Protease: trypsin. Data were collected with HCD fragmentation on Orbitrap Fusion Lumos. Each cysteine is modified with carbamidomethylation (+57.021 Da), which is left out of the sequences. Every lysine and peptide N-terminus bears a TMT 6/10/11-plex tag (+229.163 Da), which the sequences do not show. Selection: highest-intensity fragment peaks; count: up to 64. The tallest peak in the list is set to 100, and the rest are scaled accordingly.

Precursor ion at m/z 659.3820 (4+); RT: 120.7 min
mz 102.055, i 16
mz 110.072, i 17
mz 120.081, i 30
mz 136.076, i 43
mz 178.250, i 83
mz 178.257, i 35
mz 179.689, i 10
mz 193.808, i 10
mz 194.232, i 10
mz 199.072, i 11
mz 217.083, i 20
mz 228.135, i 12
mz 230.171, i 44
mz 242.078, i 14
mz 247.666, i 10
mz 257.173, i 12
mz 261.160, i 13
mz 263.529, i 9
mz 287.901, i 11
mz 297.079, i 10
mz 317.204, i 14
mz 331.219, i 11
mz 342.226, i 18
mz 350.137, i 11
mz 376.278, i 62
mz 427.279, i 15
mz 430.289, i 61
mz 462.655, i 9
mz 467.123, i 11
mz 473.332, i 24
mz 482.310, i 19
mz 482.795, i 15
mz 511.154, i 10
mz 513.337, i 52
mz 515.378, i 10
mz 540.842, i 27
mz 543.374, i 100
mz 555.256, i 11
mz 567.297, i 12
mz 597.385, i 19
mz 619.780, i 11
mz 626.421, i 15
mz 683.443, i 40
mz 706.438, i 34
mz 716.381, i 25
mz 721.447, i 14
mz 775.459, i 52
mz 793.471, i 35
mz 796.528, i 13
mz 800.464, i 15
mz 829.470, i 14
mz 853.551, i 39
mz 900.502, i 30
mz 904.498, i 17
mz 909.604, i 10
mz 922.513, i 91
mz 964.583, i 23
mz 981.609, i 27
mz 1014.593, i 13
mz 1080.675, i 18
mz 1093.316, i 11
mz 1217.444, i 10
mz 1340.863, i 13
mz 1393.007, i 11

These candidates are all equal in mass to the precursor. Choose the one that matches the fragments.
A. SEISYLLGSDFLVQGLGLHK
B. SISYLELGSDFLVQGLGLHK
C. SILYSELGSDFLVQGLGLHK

Result: C, SILYSELGSDFLVQGLGLHK.

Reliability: almost certain, 99%
Marked peaks: 102.055: immonium E, 110.072: immonium H, 120.081: immonium F, 136.076: immonium Y, 199.072: internal SE-H2O, 217.083: internal SE, 228.135: internal VQ, 230.171: intact tag, 257.173: y2 2+, 261.160: internal FL, 317.204: b1, 342.226: y4 2+, 350.137: internal SDF, 376.278: y1, 427.279: y6 2+, 430.289: b2, 482.795: y7-NH3 2+, 513.337: y2, 515.378: a3, 540.842: y8 2+, 543.374: b3, 597.385: y9 2+, 626.421: y3, 683.443: y4, 706.438: b4, 775.459: b5-H2O, 793.471: b5, 796.528: y5, 800.464: y13 2+, 853.551: y6, 904.498: b6-H2O, 922.513: b6, 964.583: y7-NH3, 981.609: y7, 1080.675: y8